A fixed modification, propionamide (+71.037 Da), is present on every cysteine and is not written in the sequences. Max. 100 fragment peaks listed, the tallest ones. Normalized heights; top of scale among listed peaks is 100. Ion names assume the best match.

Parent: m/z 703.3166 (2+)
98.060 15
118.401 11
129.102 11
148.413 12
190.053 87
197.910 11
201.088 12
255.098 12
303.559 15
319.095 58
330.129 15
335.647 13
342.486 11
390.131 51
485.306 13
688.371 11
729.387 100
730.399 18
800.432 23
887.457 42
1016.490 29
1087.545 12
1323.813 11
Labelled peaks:
190.053	b(1)
201.088	int EA
255.098	b(2)-CH4SO
319.095	b(2)
330.129	int EAE
390.131	b(3)
729.387	y(7)
800.432	y(8)
887.457	y(9)
1016.490	y(10)
1087.545	y(11)
Best match: [+42.0106]-M[+15.9949]EAESAPAGESLR
Match probability: 0.99
Could also be: none found
Matched intensity: 74%
Backbone bonds with an ion: 6 of 12
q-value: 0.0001
Observed mass: 1404.619 Da
Residues the ladder does not order: P7-R13

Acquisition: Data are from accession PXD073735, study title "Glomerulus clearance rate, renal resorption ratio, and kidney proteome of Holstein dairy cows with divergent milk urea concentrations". Organism: Bos taurus. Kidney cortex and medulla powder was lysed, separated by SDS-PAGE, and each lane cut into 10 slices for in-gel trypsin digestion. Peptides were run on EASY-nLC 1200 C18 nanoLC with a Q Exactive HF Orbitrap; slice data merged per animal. Recorded for this sample: strain: German Holstein; material: kidney cortex and medulla; medium: total mixed ration, 15% crude protein. The protease here was trypsin. Instrument = Q Exactive HF.